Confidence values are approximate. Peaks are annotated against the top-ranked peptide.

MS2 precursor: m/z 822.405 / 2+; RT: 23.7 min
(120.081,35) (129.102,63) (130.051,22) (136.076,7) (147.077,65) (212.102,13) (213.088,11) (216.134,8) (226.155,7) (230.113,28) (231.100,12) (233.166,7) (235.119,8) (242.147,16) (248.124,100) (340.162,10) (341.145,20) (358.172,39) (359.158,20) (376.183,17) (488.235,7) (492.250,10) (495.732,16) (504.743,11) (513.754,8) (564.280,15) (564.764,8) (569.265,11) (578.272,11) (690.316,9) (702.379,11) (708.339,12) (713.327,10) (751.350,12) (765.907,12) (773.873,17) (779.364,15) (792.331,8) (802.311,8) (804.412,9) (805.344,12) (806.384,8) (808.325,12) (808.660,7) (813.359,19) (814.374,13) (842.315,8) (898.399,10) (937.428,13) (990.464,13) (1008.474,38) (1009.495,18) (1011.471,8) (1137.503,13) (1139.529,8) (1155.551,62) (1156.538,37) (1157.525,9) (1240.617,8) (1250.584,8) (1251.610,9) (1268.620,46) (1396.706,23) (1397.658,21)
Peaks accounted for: y2 = 248.124 | y1 = 147.077 | b11 = 1155.551 | b12 = 1268.620 | y3-H2O = 358.172 | b10 = 1008.474 | immonium F = 120.081 | y2-H2O = 230.113 | b13 = 1396.706 | b1 = 130.051 | y3-NH3 = 359.158 | y3 = 376.183 | b10-H2O²⁺ = 495.732 | b7 = 779.364 | b9 = 937.428 | b10-H2O = 990.464 | b6 = 708.339 | y2-NH3 = 231.100 | b11-H2O²⁺ = 569.265 | b11²⁺ = 578.272 | b10²⁺ = 504.743 | b4 = 492.250 | b6-H2O = 690.316 | b12-NH3 = 1251.610 | internal-PH = 235.119 | internal-KP = 226.155
Candidate: (+42.01)-SKPHSEAGTAFIQTQ (confidence 0.90); SK(+42.01)PHSEAGTAFIQTQ (confidence 0.05)
Elemental formula: C71H110N20O25 | Protein match: Pyruvate kinase PKM (PKM, P14618) | Protein positions: 2-16 | Taxon: Homo sapiens | Observed mass: 1642.795 Da

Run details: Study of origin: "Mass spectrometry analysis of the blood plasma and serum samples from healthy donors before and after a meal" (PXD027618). The sample derives from Homo sapiens. Recorded for this sample: material: blood serum; clinical group: healthy; extract: endogenous peptides (below 10 kDa ultrafiltrate, C18 desalted). Protease digestion: not performed. Instrument of acquisition: Q Exactive HF.